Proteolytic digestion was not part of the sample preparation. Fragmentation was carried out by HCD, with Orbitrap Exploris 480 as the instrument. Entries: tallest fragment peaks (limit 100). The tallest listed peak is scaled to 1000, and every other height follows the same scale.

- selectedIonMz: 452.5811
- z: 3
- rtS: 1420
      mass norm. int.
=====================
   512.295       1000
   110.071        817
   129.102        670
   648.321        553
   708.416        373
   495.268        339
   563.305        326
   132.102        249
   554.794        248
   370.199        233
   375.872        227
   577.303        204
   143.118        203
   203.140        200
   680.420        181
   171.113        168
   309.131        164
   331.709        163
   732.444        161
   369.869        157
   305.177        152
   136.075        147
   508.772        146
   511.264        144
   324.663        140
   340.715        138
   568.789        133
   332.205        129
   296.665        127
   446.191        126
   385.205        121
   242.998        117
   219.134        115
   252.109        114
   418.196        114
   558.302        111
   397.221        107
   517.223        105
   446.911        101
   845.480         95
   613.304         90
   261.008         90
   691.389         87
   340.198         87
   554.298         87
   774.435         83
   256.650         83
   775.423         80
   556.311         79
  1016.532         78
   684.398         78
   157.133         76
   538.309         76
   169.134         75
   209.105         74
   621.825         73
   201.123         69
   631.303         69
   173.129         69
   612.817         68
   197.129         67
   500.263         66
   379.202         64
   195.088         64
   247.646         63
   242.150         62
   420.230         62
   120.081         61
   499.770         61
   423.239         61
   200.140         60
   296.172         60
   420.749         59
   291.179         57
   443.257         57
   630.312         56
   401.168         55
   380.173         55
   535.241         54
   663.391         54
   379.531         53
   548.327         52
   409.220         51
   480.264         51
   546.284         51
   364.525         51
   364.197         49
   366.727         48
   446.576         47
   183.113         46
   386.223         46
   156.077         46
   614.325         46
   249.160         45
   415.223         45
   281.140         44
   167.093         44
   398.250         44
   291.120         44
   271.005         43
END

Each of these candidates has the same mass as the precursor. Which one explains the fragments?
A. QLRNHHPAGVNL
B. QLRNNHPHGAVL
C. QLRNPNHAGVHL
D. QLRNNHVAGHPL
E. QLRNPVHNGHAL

QLRNPVHNGHAL (E). Matched b and y ions by option: 6 for A, 6 for B, 7 for C, 7 for D and 20 for E.

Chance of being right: 95%
Fragment matches: y1 = 132.102; y2 = 203.140; y3 = 340.198; y4 = 397.221; y5 = 511.264; y6 = 648.321; y6++ = 324.663; b2 = 242.150; b3 = 398.250; b4 = 512.295; b4++ = 256.650; b5++ = 305.177; b6 = 708.416; b7 = 845.480; b7++ = 423.239; b8++ = 480.264; b9 = 1016.532; b9++ = 508.772; b10++ = 577.303; b11++ = 612.817; y6-NH3 = 631.303; b4-NH3 = 495.268; b4-H2O++ = 247.646; b5-H2O++ = 296.172; b5-NH3++ = 296.665; b6-NH3 = 691.389; b9-H2O++ = 499.770; b9-NH3++ = 500.263; b10-NH3++ = 568.789; a6 = 680.420; precursor-H2O+++ = 446.576; precursor-NH3+++ = 446.911; int(GH-CO) = 167.093; int(PV-CO) = 169.134; int(GH) = 195.088; int(PV) = 197.129; int(HA) = 209.105; int(HN) = 252.109; int(HNG) = 309.131; int(HNGH) = 446.191; imm H = 110.071